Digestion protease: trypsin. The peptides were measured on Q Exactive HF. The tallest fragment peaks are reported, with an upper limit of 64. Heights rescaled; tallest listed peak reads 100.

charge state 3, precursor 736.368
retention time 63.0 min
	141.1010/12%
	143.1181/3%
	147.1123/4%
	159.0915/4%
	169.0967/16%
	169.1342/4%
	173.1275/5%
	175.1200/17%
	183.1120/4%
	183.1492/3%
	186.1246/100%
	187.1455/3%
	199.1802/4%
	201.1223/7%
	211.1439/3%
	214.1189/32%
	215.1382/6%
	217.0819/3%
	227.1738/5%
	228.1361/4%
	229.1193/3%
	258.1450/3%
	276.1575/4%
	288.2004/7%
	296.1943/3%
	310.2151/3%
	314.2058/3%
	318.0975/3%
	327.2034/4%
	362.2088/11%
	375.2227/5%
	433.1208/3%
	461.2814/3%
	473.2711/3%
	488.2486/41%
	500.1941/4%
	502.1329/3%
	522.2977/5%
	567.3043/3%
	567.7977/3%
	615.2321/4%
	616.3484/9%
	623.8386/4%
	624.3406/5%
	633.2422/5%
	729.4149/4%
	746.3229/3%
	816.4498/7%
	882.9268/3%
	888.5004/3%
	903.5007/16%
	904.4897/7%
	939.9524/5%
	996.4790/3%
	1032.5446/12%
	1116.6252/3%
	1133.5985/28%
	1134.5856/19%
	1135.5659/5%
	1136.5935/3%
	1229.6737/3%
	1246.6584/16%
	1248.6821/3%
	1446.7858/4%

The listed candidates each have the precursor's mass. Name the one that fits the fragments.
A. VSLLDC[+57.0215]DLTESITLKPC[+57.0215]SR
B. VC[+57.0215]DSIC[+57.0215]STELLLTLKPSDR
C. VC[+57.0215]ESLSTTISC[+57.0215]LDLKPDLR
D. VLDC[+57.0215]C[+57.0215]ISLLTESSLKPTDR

D: VLDC[+57.0215]C[+57.0215]ISLLTESSLKPTDR.

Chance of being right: 99%
Ion assignments: {"y1": 175.12, "internal-KPT": 327.20, "y4": 488.25, "y10++": 567.30, "y5": 616.35, "y11++": 623.84, "y11++ isotope": 624.34, "y6": 729.41, "y7": 816.45, "y8": 903.50, "y9": 1032.54, "y10": 1133.60, "y11": 1246.66, "y13": 1446.79}